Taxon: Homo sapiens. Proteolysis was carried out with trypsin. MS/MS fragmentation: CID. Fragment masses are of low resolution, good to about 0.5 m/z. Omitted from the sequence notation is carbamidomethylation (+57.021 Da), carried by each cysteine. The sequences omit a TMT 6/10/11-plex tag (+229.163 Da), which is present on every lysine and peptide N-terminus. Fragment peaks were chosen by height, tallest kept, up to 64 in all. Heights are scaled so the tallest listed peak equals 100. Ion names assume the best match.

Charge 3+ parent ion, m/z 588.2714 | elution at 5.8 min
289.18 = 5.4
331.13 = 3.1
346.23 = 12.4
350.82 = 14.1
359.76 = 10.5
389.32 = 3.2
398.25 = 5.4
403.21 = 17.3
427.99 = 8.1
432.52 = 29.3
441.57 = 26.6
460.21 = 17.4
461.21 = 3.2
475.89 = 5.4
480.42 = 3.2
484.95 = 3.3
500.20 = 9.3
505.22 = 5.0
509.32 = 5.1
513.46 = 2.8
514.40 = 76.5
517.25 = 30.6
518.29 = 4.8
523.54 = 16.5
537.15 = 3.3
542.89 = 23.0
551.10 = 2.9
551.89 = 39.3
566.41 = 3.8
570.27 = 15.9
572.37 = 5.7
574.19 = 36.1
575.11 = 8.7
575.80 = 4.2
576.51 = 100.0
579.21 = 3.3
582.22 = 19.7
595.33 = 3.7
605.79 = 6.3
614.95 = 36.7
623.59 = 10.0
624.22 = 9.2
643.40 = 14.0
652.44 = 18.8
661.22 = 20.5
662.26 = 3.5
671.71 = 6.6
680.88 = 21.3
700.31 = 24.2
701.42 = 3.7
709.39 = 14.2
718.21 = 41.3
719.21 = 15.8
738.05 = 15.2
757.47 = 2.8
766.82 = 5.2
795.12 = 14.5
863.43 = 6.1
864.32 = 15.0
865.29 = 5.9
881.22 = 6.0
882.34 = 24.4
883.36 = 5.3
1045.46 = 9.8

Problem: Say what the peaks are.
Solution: 346.23 y4, 403.21 y5 +G, 460.21 y6 +G, 517.25 y7 +G, 574.19 y8 +G, 661.22 y9 +S, 331.13 y9 2+, 718.21 y10 +G, 359.76 y10 2+, 881.22 y11 +Y, 570.27 y15 2+, 537.15 b3 +SYG, 624.22 b4 +S, 882.34 b8, 1045.46 b9 +Y, 523.54 b9 2+, 551.89 b10 2+ +G, 595.33 b11 2+ +S, 623.59 b12 2+ +G, 652.44 b13 2+ +G, 680.88 b14 2+ +G, 709.39 b15 2+ +G, 500.20 y7-NH3, 350.82 y10-H2O 2+, 514.40 b9-H2O 2+, 542.89 b10-H2O 2+, 614.95 b12-H2O 2+, 643.40 b13-H2O 2+, 509.32 a3, 441.57 y11 2+ or b8 2+, 700.31 b15-H2O 2+ or y10-H2O, 738.05 b16 2+ or b6, 795.12 b18 2+ or b7, 864.32 b8-H2O or y11-NH3, 582.22 parent-H2O 3+, 461.21 y6 13C, 518.29 y7 13C, 575.11 y8 13C, 662.26 y9 13C, 719.21 y10 13C, 883.36 b8 13C

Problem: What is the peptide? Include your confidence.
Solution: SYGSGGGSYGSGGGGGGGR (confidence 0.99)

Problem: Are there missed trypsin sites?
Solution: No site was missed.